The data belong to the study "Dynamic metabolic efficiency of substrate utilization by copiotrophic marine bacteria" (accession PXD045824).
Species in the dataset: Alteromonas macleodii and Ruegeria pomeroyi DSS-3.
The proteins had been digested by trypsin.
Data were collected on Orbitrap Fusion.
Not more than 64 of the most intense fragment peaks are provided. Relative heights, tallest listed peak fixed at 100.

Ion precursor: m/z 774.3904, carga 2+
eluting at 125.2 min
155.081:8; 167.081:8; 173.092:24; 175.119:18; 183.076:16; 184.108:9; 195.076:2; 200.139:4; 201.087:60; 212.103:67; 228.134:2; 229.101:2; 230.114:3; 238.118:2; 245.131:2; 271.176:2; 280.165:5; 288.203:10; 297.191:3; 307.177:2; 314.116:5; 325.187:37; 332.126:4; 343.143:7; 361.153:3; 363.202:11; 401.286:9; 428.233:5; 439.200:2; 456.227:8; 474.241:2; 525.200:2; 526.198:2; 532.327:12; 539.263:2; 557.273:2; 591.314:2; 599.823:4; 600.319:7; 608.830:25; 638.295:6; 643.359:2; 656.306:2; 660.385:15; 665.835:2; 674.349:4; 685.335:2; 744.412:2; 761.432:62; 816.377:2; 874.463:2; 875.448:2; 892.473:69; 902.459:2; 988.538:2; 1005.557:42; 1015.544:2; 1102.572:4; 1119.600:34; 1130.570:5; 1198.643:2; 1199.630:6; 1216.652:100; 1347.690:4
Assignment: EAMPNLMTQMLLR
Estimated confidence: 0.99
Modified residues: none
Error: -0.5 ppm
Cleavages seen: 11 of 12
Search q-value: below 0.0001
From protein: Pyruvate carboxylase (pyc, Q5LU87)
Protein positions: 602-614
Order taken from the database: E1-A2
Peak labels:
155.081:8 "none"; 167.081:8 "none"; 173.092:24 "a2"; 175.119:18 "y1"; 183.076:16 "b2-H2O"; 184.108:9 "int(PN-CO)"; 195.076:2 "none"; 200.139:4 "int(NL-CO)"; 201.087:60 "b2"; 212.103:67 "int(PN)"; 228.134:2 "int(NL)"; 229.101:2 "int(MP)"; 230.114:3 "int(TQ)"; 238.118:2 "none"; 245.131:2 "int(LM)"; 271.176:2 "y2-NH3"; 280.165:5 "none"; 288.203:10 "y2"; 297.191:3 "none"; 307.177:2 "none"; 314.116:5 "b3-H2O"; 325.187:37 "int(PNL)"; 332.126:4 "b3"; 343.143:7 "int(MPN)"; 361.153:3 "int(MTQ)"; 363.202:11 "none"; 401.286:9 "y3"; 428.233:5 "none"; 439.200:2 "none"; 456.227:8 "int(MPNL)"; 474.241:2 "none"; 525.200:2 "none"; 526.198:2 "b5-NH3"; 532.327:12 "y4"; 539.263:2 "none"; 557.273:2 "int(PNLMT)"; 591.314:2 "none"; 599.823:4 "y10-H2O²⁺"; 600.319:7 "y10-NH3²⁺"; 608.830:25 "y10²⁺"; 638.295:6 "b6-H2O"; 643.359:2 "y5-NH3"; 656.306:2 "b6"; 660.385:15 "y5"; 665.835:2 "y11-NH3²⁺"; 674.349:4 "y11²⁺"; 685.335:2 "int(PNLMTQ)"; 744.412:2 "y6-NH3"; 761.432:62 "y6"; 816.377:2 "none"; 874.463:2 "y7-H2O"; 875.448:2 "y7-NH3"; 892.473:69 "y7"; 902.459:2 "none"; 988.538:2 "y8-NH3"; 1005.557:42 "y8"; 1015.544:2 "none"; 1102.572:4 "y9-NH3"; 1119.600:34 "y9"; 1130.570:5 "none"; 1198.643:2 "y10-H2O"; 1199.630:6 "y10-NH3"; 1216.652:100 "y10"; 1347.690:4 "y11"